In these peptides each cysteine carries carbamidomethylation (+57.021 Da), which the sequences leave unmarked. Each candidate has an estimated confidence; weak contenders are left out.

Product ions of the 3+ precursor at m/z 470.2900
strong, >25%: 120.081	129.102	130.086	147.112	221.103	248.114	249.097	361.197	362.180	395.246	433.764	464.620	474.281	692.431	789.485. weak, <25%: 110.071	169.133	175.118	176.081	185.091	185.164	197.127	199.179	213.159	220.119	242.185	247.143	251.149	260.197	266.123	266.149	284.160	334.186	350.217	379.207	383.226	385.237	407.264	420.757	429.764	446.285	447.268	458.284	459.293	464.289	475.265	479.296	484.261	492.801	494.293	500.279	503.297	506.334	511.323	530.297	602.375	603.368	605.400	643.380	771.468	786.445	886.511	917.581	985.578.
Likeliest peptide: QHLIKPSVVFLK
Conf.: 90%
Mods: none | Molecular formula: C68H113N17O15 | Monoisotopic mass: 1407.8602 Da | Error: -8.5 ppm | Protein: Bis(5'-adenosyl)-triphosphatase (FHIT, P49789) | Position in protein: 7-18 | Observed mass: 1407.848 Da
Identified fragments: Imm-H at 110.07, Imm-F at 120.08, y1-H2O at 129.10, y1-NH3 at 130.09, y1 at 147.11, PS internal at 185.09, y2-H2O at 242.19, VF internal at 247.14, b2-H2O at 248.11, b2-NH3 at 249.10, HL internal at 251.15, y2 at 260.20, b2 at 266.12, PSV-H2O internal at 266.15, PSV internal at 284.16, b6-H2O^2+ at 350.22, b3-H2O at 361.20, b3-NH3 at 362.18, b3 at 379.21, PSVV internal at 383.23, y7^2+ at 395.25, y3 at 407.26, y8^2+ at 459.29, parent-H2O^3+ at 464.29, parent-NH3^3+ at 464.62, b4-H2O at 474.28, b4-NH3 at 475.27, b9-H2O^2+ at 492.80, y4 at 506.33, PSVVF internal at 530.30, b5-H2O at 602.38, y5 at 605.40, PSVVFL internal at 643.38, y6 at 692.43, y7-H2O at 771.47, y7 at 789.49, b8-NH3 at 886.51, y8 at 917.58, b9-NH3 at 985.58

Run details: Source organism: Homo sapiens. Fragment ions were generated by HCD.